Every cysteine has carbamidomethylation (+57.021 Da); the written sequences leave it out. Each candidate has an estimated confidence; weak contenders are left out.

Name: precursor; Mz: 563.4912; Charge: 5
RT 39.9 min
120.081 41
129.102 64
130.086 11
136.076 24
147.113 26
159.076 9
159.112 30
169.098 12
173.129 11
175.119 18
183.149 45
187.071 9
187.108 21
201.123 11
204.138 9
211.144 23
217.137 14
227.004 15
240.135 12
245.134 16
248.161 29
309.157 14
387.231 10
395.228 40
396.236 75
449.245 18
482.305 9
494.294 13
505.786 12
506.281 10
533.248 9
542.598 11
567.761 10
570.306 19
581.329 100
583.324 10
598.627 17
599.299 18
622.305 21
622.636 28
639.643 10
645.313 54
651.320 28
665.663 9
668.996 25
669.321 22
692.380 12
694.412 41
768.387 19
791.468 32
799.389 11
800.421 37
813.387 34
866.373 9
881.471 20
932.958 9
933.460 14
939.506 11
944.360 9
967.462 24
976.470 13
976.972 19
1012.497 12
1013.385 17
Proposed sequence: KGTGKEQAPLEMSMHPAASAPLSVFTK
Confidence: very strong
Molecular formula: C123H201N33O38S2
Precursor error: -2.0 ppm
Bond coverage: 15 of 26
Measured neutral mass: 2812.420 Da
Stretches of unproven order: K1-A8, M12-H15, P16-A17
Fragment annotation:
120.081 → F immonium
129.102 → y1-H2O
130.086 → y1-NH3
147.113 → y1
159.076 → int. GT
159.112 → int. SV-CO
169.098 → b2-NH3
173.129 → int. LS-CO
183.149 → int. PL-CO
187.108 → int. SV
201.123 → int. LS
211.144 → int. PL
240.135 → int. PAA
248.161 → y2
387.231 → y7-H2O++
395.228 → y3
396.236 → y7++
449.245 → b9++
494.294 → y4
505.786 → b10++
542.598 → b15+++
570.306 → b11++
581.329 → y5
583.324 → b6-H2O
598.627 → b17+++
622.305 → b18+++
622.636 → b18+++ 13C
651.320 → b19+++
694.412 → y6
791.468 → y7
800.421 → b8
813.387 → b15++
932.958 → b18++
933.460 → b18++ 13C
967.462 → b19-H2O++
976.470 → b19++
976.972 → b19++ 13C

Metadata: The sample was prepared from Homo sapiens. The protease here was trypsin. Measured on Orbitrap Exploris 480 (HCD).